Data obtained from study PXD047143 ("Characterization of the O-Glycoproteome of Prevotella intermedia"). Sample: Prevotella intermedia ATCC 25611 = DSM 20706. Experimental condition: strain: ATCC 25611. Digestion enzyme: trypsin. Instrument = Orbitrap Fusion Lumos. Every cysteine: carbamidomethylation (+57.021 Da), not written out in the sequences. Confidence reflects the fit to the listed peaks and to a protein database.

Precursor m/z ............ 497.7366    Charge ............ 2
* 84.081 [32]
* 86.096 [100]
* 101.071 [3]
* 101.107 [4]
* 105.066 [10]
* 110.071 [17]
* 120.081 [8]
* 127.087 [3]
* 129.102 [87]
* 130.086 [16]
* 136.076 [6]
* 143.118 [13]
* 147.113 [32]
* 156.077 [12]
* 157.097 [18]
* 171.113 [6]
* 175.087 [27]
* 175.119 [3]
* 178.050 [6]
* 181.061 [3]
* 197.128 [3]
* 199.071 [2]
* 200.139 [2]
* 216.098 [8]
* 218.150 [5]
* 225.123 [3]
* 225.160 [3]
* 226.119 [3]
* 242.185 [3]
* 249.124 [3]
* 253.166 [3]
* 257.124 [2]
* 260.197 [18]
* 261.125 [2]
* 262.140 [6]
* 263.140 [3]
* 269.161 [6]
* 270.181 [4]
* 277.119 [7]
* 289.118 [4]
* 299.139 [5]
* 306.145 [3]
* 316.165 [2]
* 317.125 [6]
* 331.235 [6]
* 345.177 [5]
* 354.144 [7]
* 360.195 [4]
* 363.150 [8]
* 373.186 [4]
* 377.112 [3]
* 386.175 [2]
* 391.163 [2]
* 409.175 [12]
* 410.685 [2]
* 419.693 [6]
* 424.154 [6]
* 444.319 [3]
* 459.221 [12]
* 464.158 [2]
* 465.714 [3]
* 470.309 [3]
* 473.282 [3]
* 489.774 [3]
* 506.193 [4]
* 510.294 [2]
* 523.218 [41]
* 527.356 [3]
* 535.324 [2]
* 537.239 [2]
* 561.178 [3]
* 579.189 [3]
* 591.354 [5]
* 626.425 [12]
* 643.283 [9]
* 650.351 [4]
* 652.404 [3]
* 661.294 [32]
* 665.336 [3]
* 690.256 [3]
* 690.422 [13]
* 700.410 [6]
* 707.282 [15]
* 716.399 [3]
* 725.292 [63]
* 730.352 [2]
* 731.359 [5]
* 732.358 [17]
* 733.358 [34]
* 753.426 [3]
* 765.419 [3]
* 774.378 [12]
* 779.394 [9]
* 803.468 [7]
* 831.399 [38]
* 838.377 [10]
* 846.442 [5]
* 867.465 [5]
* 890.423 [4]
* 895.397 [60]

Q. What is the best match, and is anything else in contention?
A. VGIW(ox)NM(ox)DK
Confidence: fairly high, 90%

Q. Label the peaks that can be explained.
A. 84.081 = immonium K-NH3 | 86.096 = immonium L/I | 101.107 = immonium K | 129.102 = a2 | 130.086 = y1-NH3 | 143.118 = internal-GI-CO | 147.113 = y1 | 157.097 = b2 | 171.113 = internal-GI | 242.185 = a3 | 262.140 = y2 | 270.181 = b3 | 316.165 = internal-IW(ox) | 317.125 = internal-W(ox)N | 345.177 = y3-CH4SO | 354.144 = y5-H2O++ | 363.150 = y5++ | 373.186 = internal-GIW(ox) | 377.112 = internal-NM(ox)D | 391.163 = y3-H2O | 409.175 = y3 | 410.685 = y6-H2O++ | 419.693 = y6++ | 459.221 = y4-CH4SO | 464.158 = internal-W(ox)NM(ox) | 506.193 = y4-NH3 | 523.218 = y4 | 579.189 = internal-W(ox)NM(ox)D | 661.294 = y5-CH4SO | 707.282 = y5-H2O | 725.292 = y5 | 774.378 = y6-CH4SO | 831.399 = y7-CH4SO | 838.377 = y6 | 895.397 = y7

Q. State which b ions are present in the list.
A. b2 and b3.

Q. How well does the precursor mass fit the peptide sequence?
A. Theoretical m/z = 497.7368, thus error = -0.3 ppm.

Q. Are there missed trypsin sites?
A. Missed cleavages: none.

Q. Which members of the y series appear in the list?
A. y1, y2, y3, y4, y5, y6 and y7.